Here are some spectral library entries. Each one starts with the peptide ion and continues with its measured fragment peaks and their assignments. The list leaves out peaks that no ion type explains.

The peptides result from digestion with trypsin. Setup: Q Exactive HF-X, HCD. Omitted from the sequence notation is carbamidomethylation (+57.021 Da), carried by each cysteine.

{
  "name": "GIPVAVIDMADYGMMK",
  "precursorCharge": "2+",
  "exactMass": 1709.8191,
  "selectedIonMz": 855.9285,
  "ions": [[104.055,8,"M immonium"],[129.104,8,"y1-H2O"],[130.088,5,"y1-NH3"],[136.077,7,"Y immonium"],[143.120,20,"a2"],[147.115,12,"y1"],[169.136,80,"internal-PV-CO"],[171.115,10,"b2"],[197.131,63,"internal-PV"],[268.169,100,"b3"],[278.157,11,"y2"],[339.244,30,"a4"],[367.238,59,"b4"],[409.198,6,"y3"],[410.284,11,"a5"],[438.277,17,"b5"],[466.221,16,"y4"],[480.326,11,"internal-PVAVI"],[509.354,7,"a6"],[537.347,19,"b6"],[595.356,9,"internal-PVAVID"],[629.286,31,"y5"],[744.314,14,"y6"],[770.875,21,"y14++"],[815.349,17,"y7"],[946.393,22,"y8"],[1061.422,56,"y9"],[1174.509,68,"y10"],[1273.580,36,"y11"],[1344.619,56,"y12"],[1443.681,9,"y13"],[1540.749,6,"y14"]]
}
How sure: secure, 99%

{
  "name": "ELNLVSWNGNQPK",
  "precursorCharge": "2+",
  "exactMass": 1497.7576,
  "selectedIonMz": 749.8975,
  "ions": [[102.057,28,"a1"],[129.104,72,"y1-H2O"],[147.115,20,"y1"],[215.142,27,"a2"],[225.126,13,"b2-H2O"],[243.137,23,"b2"],[244.168,19,"y2"],[339.171,48,"b3-H2O"],[357.181,55,"b3"],[452.257,12,"b4-H2O"],[470.267,19,"b4"],[543.297,12,"y5"],[657.342,18,"y6"],[843.424,19,"y7"],[930.454,100,"y8"],[1029.524,46,"y9"]]
}
How sure: secure, 99%

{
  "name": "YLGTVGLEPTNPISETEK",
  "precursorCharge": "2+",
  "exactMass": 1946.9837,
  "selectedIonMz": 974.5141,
  "ions": [[129.104,4,"y1-H2O"],[136.078,19,"Y immonium"],[147.115,5,"y1"],[249.163,24,"a2"],[258.148,7,"y2-H2O"],[277.158,18,"b2"],[334.181,10,"b3"],[377.208,7,"y3"],[407.235,3,"a4"],[417.219,22,"b4-H2O"],[435.230,13,"b4"],[516.289,18,"b5-H2O"],[534.299,5,"b5"],[558.291,4,"y10++"],[573.312,11,"b6-H2O"],[591.324,3,"b6"],[593.287,17,"y5"],[686.397,11,"b7-H2O"],[803.425,26,"y7"],[815.442,14,"b8-H2O"],[833.455,5,"b8"],[917.472,7,"y8"],[965.504,5,"precursor-H2O++"],[1018.515,4,"y9"],[1097.558,4,"y10-H2O"],[1115.573,100,"y10"],[1226.606,8,"y11-H2O"],[1244.617,35,"y11"],[1357.702,12,"y12"],[1414.725,53,"y13"],[1513.787,12,"y14"],[1671.861,6,"y16"]]
}
How sure: secure, 99%

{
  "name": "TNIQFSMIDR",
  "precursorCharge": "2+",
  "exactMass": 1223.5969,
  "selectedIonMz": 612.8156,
  "ions": [[101.073,3,"Q immonium"],[120.083,13,"F immonium"],[175.122,21,"y1"],[188.105,6,"a2"],[198.090,4,"b2-H2O"],[199.074,6,"b2-NH3"],[200.142,8,"internal-NI-CO"],[201.126,4,"internal-ID-CO"],[216.101,100,"b2"],[228.137,5,"internal-NI"],[229.121,4,"internal-ID"],[242.153,10,"internal-IQ"],[290.151,5,"y2"],[301.190,2,"a3"],[311.175,3,"b3-H2O"],[312.158,5,"b3-NH3"],[329.186,19,"b3"],[403.236,6,"y3"],[439.719,5,"y7-H2O++"],[440.219,8,"b4-NH3"],[457.246,3,"b4"],[534.280,8,"y4"],[576.318,7,"a5"],[604.315,5,"b5"],[621.311,33,"y5"],[768.381,66,"y6"],[878.430,5,"y7-H2O"],[879.417,13,"y7-NH3"],[896.441,53,"y7"],[1009.527,27,"y8"]]
}
How sure: secure, 99%

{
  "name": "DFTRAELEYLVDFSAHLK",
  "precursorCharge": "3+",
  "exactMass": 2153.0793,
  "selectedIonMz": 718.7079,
  "ions": [[110.073,9,"H immonium"],[120.083,11,"F immonium"],[129.104,10,"y1-H2O"],[130.088,4,"y1-NH3"],[136.077,100,"Y immonium"],[147.115,7,"y1"],[185.167,8,"internal-LV-CO"],[213.163,3,"internal-LV"],[215.105,3,"internal-VD"],[235.111,18,"a2"],[249.165,6,"internal-YL-CO"],[251.153,5,"internal-HL"],[260.200,6,"y2"],[263.106,8,"b2"],[277.159,5,"internal-YL"],[296.139,3,"internal-SAH"],[328.192,3,"internal-LVD"],[351.705,4,"y6++"],[397.261,12,"y3"],[409.221,5,"y7++"],[458.754,7,"y8++"],[468.300,7,"y4"],[515.297,4,"y9++"],[702.400,30,"y6"],[712.706,3,"precursor-H2O+++"],[799.417,3,"y7-H2O"],[817.431,69,"y7"],[916.500,54,"y8"],[1029.586,18,"y9"],[1192.651,7,"y10"]]
}
How sure: secure, 99%